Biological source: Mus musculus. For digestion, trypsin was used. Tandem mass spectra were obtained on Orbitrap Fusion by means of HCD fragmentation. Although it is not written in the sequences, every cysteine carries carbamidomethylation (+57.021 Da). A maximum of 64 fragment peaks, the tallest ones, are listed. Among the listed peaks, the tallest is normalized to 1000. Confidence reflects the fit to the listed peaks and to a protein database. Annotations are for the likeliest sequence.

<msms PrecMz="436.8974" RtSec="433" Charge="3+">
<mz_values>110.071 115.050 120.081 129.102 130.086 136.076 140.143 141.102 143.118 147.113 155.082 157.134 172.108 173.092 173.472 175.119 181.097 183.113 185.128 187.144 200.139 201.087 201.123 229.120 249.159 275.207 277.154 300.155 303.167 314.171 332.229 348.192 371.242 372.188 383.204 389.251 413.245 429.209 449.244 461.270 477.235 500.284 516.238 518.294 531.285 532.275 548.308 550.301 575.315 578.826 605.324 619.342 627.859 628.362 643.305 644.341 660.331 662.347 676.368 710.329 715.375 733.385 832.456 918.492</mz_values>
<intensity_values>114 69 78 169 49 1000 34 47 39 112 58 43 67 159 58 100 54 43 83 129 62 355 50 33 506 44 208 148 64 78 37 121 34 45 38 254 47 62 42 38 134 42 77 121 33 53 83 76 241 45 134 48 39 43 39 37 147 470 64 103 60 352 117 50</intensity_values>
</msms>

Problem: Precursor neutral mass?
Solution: 1307.670 Da [(m/z − 1.00728) × 3].

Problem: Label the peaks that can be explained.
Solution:
y1	147.113
y2	389.251
y3	518.294
y4	575.315
y5	662.347
y6	733.385
y7	832.456
b2	277.154
b3	348.192
b4	477.235
y1-H2O	129.102
y1-NH3	130.086
y2-H2O	371.242
y3-H2O	500.284
y5-H2O	644.341
y6-H2O	715.375
a2	249.159
int. LA-CO	157.134
int. AE-CO	173.092
int. LA	185.128
int. AE	201.087
int. EV-CO	201.123
int. EV	229.120
int. AEV	300.155
int. LAE	314.171
int. EK(gg)	372.188
int. GEK(gg)	429.209
int. SGEK(gg)	516.238
Y immonium	136.076

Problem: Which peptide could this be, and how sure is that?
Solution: YLAEVASGEK(gg)K - 99%

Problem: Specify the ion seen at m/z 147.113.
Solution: m/z 147.113 is y1: the last residue (K), charge 1+.